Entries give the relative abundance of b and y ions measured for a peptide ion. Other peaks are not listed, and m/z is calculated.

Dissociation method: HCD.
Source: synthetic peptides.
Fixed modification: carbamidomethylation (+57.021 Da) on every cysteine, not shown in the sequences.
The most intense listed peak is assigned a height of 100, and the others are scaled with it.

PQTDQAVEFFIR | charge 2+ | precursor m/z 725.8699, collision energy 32
175.1190	22	y1
226.1186	98	b2
288.2030	7	y2
327.1663	20	b3
435.2714	11	y3
442.1932	22	b4
570.2518	6	b5
582.3398	27	y4
641.2889	7	b6
677.3435	2	y11(2+)
711.3824	37	y5
740.3574	3	b7
810.4509	36	y6
869.4000	2	b8
881.4880	43	y7
1009.5466	41	y8
1124.5735	35	y9
1225.6212	100	y10
1353.6797	11	y11

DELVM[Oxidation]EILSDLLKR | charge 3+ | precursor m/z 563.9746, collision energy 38
175.1190	33	y1
245.0768	100	b2
303.2139	8	y2
358.1609	22	b3
366.2242	6	y6(2+)
416.2980	13	y3
422.7662	11	y7(2+)
479.3082	6	y8(2+)
529.3820	30	y4
543.8295	6	y9(2+)
617.3472	17	y10(2+)
644.4090	12	y5
666.8814	7	y11(2+)
723.4235	5	y12(2+)
731.4410	66	y6
844.5251	88	y7
957.6091	30	y8
1086.6517	34	y9

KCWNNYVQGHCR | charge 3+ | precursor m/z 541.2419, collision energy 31
175.1190	9	y1
236.6079	7	y3(2+)
265.1186	5	y4(2+)
289.1329	5	b2
329.1479	6	y5(2+)
335.1496	10	y2
352.1527	11	b5(2+)
378.6821	5	y6(2+)
433.6843	6	b6(2+)
460.2138	4	y7(2+)
472.2085	9	y3
517.2352	4	y8(2+)
529.2300	62	y4
574.2567	5	y9(2+)
589.2551	5	b4
657.2886	100	y5
667.2964	8	y10(2+)
703.2980	36	b5
747.3117	10	y11(2+)
756.3570	33	y6
866.3614	21	b6
919.4203	5	y7
965.4298	7	b7
1033.4633	2	y8
1147.5061	3	y9

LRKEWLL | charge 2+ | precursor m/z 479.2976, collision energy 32
132.1019	37	y1
245.1860	31	y2
270.1924	7	b2
357.2083	47	b5(2+)
398.2874	15	b3
413.7503	88	b6(2+)
422.7556	27	y6(2+)
527.3300	62	b4
688.4028	3	y5
713.4093	100	b5
826.4934	40	b6
844.5040	16	y6

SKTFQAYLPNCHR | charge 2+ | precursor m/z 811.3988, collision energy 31
175.1190	22	y1
216.1343	30	b2
312.1779	7	y2
317.1819	10	b3
398.6978	3	y6(2+)
464.2504	9	b4
472.2085	7	y3
592.3090	7	b5
663.3461	10	b6
683.3042	100	y5
703.8353	4	y11(2+)
767.8828	5	y12(2+)
796.3882	34	y6
826.4094	8	b7
939.4935	12	b8
959.4516	50	y7
1030.4888	56	y8
1158.5472	30	y9
1305.6157	21	y10
1406.6633	18	y11

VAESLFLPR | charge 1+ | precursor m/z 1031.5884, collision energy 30
175.1190	43	y1
272.1717	66	y2
385.2558	22	y3
500.2715	38	b5
532.3242	16	y4
647.3399	40	b6
732.4403	100	y6
760.4240	17	b7

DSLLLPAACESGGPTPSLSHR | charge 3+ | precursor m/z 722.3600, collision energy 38
175.1190	85	y1
203.0663	25	b2
312.1779	16	y2
316.1503	100	b3
348.6930	5	y6(2+)
399.2099	33	y3
429.2344	40	b4
512.2939	9	y4
599.3260	15	y5
692.8173	4	y13(2+)
696.3787	87	y6
710.4083	5	b7
728.3359	11	y14(2+)
797.4265	5	y7
812.3808	45	y16(2+)
868.9229	5	y17(2+)
894.4792	56	y8
951.5007	31	y9
1008.5221	47	y10
1095.5542	53	y11
1224.5967	22	y12
1384.6274	11	y13
1455.6646	4	y14

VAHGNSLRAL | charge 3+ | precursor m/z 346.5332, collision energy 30
132.1019	21	y1
203.1390	6	y2
308.1717	13	b3
359.2401	91	y3
418.2303	11	b8(2+)
434.2434	60	y8(2+)
469.7620	27	y9(2+)
472.3242	41	y4
479.2361	11	b5
559.3562	30	y5
566.2681	10	b6
673.3992	15	y6
730.4206	100	y7

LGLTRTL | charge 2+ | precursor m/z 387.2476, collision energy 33
132.1019	4	y1
171.1128	6	b2
233.1496	1	y2
302.1949	1	y5(2+)
389.2507	4	y3
490.2984	28	y4
603.3824	25	y5
642.3933	4	b6
660.4039	100	y6

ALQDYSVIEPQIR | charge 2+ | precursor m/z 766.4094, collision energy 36
175.1190	16	y1
185.1284	15	b2
288.2030	3	y2
313.1870	6	b3
416.2616	2	y3
428.2140	9	b4
513.3143	100	y4
591.2773	1	b5
642.3569	29	y5
755.4410	57	y6
854.5094	30	y7
941.5414	68	y8
1104.6047	33	y9
1219.6317	32	y10
1347.6903	6	y11

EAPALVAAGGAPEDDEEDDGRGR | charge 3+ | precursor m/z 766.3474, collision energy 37
175.1190	10	y1
201.0870	13	b2
223.1351	11	y4(2+)
232.1404	16	y2
280.6486	9	y5(2+)
298.1397	11	b3
338.1621	5	y6(2+)
369.1768	14	b4
388.2415	1	y3
402.6834	4	y7(2+)
445.2630	68	y4
467.2047	34	y8(2+)
482.2609	16	b5
524.7181	47	y9(2+)
560.2899	32	y5
581.3293	7	b6
582.2316	15	y10(2+)
646.7529	1	y11(2+)
652.3665	2	b7
675.3169	6	y6
695.2793	66	y12(2+)
730.7979	10	y13(2+)
759.3086	19	y14(2+)
787.8193	61	y15(2+)
804.3595	3	y7
823.3379	56	y16(2+)
858.8564	100	y17(2+)
908.3906	48	y18(2+)
933.4020	10	y8
964.9327	14	y19(2+)
1000.4512	9	y20(2+)
1048.4290	7	y9
1048.9777	4	y21(2+)
1163.4559	2	y10
1389.5513	3	y12